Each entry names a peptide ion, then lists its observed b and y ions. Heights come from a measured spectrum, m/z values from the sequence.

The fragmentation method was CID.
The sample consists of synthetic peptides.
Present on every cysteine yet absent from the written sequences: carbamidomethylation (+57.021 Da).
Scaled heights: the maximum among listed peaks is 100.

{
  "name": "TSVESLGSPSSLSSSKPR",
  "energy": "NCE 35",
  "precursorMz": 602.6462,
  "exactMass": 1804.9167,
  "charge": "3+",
  "mz_values": [189.087, 288.155, 417.198, 504.230, 523.285, 566.801, 595.312, 617.314, 651.854, 674.336, 695.370, 759.892, 761.368, 809.426, 852.942],
  "intensity_values": [2, 2, 6, 2, 9, 14, 100, 6, 23, 2, 69, 67, 5, 46, 3],
  "label": ["b2", "b3", "b4", "b5", "y10²⁺", "y11²⁺", "y12²⁺", "b6", "y13²⁺", "b7", "y14²⁺", "y15²⁺", "b8", "y16²⁺", "y17²⁺"]
}

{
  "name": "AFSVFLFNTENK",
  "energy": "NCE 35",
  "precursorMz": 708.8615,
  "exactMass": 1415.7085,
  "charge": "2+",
  "mz_values": [219.113, 261.156, 306.145, 376.682, 390.198, 405.213, 491.246, 506.759, 552.282, 556.293, 599.809, 605.289, 665.366, 673.343, 752.357, 812.434, 865.441, 926.477, 1012.510, 1027.525, 1111.578, 1156.567, 1198.610, 1270.610],
  "intensity_values": [5, 11, 7, 1, 6, 9, 22, 5, 12, 3, 8, 50, 44, 4, 100, 18, 60, 9, 96, 8, 14, 10, 24, 7],
  "label": ["b2", "y2", "b3", "y6²⁺", "y3", "b4", "y4", "y8²⁺", "b5", "y9²⁺", "y10²⁺", "y5", "b6", "y11²⁺", "y6", "b7", "y7", "b8", "y8", "b9", "y9", "b10", "y10", "b11"]
}

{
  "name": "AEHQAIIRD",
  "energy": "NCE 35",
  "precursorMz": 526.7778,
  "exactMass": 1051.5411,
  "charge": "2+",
  "mz_values": [201.087, 290.146, 338.146, 403.230, 426.738, 460.259, 466.204, 491.259, 516.314, 537.242, 587.351, 650.326, 715.410, 763.410, 852.469],
  "intensity_values": [1, 8, 9, 9, 100, 24, 11, 4, 9, 5, 25, 7, 28, 7, 5],
  "label": ["b2", "y2", "b3", "y3", "y7²⁺", "b8²⁺", "b4", "y8²⁺", "y4", "b5", "y5", "b6", "y6", "b7", "y7"]
}

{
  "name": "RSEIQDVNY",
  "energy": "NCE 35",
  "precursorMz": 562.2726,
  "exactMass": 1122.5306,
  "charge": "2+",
  "mz_values": [182.081, 244.140, 296.124, 365.180, 373.183, 395.193, 414.714, 471.736, 486.267, 510.219, 614.326, 638.278, 729.353, 828.421, 942.464],
  "intensity_values": [13, 1, 51, 4, 2, 4, 24, 39, 13, 12, 26, 7, 18, 100, 39],
  "label": ["y1", "b2", "y2", "b6²⁺", "b3", "y3", "b7²⁺", "b8²⁺", "b4", "y4", "b5", "y5", "b6", "b7", "b8"]
}

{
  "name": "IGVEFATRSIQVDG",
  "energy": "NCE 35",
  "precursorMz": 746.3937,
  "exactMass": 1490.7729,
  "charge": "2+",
  "mz_values": [290.135, 387.709, 399.224, 418.193, 437.743, 438.233, 473.751, 481.259, 531.277, 537.801, 546.292, 547.285, 601.830, 611.807, 617.329, 618.309, 651.364, 661.341, 689.852, 708.878, 718.377, 774.410, 874.478, 875.458, 946.495, 961.510, 1074.594, 1093.564, 1202.653, 1222.606, 1301.721],
  "intensity_values": [5, 1, 3, 12, 1, 1, 1, 2, 5, 5, 9, 3, 100, 3, 8, 6, 75, 6, 10, 59, 21, 7, 16, 16, 8, 13, 55, 7, 28, 2, 1],
  "label": ["y3", "y7²⁺", "b4", "y4", "b8²⁺", "y8²⁺", "y9²⁺", "b9²⁺", "y5", "b10²⁺", "b5", "y10²⁺", "b11²⁺", "y11²⁺", "b6", "y6", "b12²⁺", "y12²⁺", "y13²⁺", "b13²⁺", "b7", "y7", "b8", "y8", "y9", "b9", "b10", "y10", "b11", "y11", "b12"]
}

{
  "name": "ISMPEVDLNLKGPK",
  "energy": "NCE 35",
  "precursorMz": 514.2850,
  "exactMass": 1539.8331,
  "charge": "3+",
  "mz_values": [201.123, 385.250, 492.298, 556.819, 605.346, 670.866, 714.382],
  "intensity_values": [7, 4, 2, 2, 65, 100, 85],
  "label": ["b2", "y7²⁺", "y9²⁺", "y10²⁺", "y11²⁺", "y12²⁺", "y13²⁺"]
}

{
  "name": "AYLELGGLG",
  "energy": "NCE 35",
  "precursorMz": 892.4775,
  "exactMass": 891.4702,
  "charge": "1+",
  "mz_values": [416.250, 477.234, 545.293, 590.318, 647.340, 658.377, 704.361, 817.445],
  "intensity_values": [2, 1, 2, 4, 5, 3, 18, 100],
  "label": ["y5", "b4", "y6", "b5", "b6", "y7", "b7", "b8"]
}